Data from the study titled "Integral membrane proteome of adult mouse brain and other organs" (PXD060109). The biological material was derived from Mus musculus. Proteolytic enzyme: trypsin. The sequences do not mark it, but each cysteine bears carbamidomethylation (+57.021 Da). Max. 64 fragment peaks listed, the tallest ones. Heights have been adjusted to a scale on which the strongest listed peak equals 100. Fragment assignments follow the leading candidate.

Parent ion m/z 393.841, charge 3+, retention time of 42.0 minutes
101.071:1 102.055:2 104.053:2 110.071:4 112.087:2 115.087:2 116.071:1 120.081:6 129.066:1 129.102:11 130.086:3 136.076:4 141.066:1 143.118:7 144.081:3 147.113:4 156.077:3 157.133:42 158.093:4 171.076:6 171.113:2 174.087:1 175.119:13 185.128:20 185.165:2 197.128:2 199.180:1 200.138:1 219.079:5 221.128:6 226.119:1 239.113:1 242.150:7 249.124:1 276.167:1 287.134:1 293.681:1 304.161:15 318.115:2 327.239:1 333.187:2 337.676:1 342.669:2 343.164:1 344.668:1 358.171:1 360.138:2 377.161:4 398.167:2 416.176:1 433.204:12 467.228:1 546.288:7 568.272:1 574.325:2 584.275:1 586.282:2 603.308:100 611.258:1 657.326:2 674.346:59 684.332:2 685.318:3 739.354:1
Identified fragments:
- 102.055: E immonium
- 104.053: M immonium
- 110.071: H immonium
- 120.081: F immonium
- 129.102: y1-H2O
- 130.086: y1-NH3
- 147.113: y1
- 219.079: a2
- 343.164: y6++
- 467.228: y8++
- 584.275: y5
- 685.318: y6
Best candidate: DMTFTHEGNK
Confidence: very likely
PTMs: none
Molecular formula: C49H74N14O18S
Calculated monoisotopic mass: 1178.5026 Da
Intensity explained: 10%
Backbone bonds with an ion: 4 of 9
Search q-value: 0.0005
Precursor neutral mass: 1178.501 Da